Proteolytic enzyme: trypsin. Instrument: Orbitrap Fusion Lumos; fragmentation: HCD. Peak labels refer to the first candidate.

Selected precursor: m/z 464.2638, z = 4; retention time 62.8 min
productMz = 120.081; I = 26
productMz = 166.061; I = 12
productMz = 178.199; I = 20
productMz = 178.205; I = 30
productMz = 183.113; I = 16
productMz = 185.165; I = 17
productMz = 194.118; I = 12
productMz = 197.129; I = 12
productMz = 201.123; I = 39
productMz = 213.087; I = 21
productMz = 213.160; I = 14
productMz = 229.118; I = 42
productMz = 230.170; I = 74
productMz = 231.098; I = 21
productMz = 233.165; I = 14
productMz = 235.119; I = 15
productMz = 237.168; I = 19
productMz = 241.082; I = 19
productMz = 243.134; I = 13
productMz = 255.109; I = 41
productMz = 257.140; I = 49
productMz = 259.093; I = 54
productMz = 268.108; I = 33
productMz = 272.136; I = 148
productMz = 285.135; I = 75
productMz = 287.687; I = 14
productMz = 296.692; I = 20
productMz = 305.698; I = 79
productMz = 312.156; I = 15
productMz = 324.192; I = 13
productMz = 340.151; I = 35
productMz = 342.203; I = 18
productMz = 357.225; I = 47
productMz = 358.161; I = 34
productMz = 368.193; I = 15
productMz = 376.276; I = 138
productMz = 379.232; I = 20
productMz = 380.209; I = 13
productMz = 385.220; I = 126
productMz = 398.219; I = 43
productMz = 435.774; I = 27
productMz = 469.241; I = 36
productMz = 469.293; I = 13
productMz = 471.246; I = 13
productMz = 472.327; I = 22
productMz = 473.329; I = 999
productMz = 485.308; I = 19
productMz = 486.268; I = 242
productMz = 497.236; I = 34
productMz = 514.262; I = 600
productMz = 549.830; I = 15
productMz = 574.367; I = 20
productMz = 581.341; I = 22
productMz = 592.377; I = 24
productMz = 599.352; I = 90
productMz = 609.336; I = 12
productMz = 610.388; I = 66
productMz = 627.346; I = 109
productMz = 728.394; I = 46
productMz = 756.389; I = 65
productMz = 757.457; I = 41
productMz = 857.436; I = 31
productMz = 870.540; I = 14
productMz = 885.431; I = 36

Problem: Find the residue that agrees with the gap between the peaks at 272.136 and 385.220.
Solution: It works out to 113.084, which fits leucine or isoleucine (L/I) (residue mass 113.084).

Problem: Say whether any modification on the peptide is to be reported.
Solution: Yes. Present: a TMT 6/10/11-plex tag on K13.

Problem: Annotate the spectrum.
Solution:
  376.28 y1
  473.33 y2
  237.17 y2^2
  610.39 y3
  305.70 y3^2
  757.46 y4
  379.23 y4^2
  870.54 y5
  435.77 y5^2
  485.31 y6^2
  549.83 y7^2
  272.14 b2
  385.22 b3
  514.26 b4
  627.35 b5
  756.39 b6
  885.43 b7
  592.38 y3-H2O
  255.11 b2-NH3
  368.19 b3-NH3
  497.24 b4-NH3
  609.34 b5-H2O
  357.23 a3
  486.27 a4
  599.35 a5
  728.39 a6
  857.44 a7
  185.17 internal VL-CO
  201.12 internal DL-CO
  213.16 internal VL
  229.12 internal DL
  231.10 internal EE-CO
  235.12 internal HP
  241.08 internal EE-H2O
  243.13 internal LE
  257.14 internal FH-CO
  259.09 internal EE
  285.14 internal FH
  324.19 internal EVL-H2O
  340.15 internal DLE-H2O
  342.20 internal EVL
  358.16 internal DLE
  398.22 internal LFH
  471.25 internal DLEI
  120.08 imm(F)
  230.17 intact tag

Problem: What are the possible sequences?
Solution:
#1 RDLEIEEVLFHPK[+229.1629] | 0.99

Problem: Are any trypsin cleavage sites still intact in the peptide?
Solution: 1, namely after R1.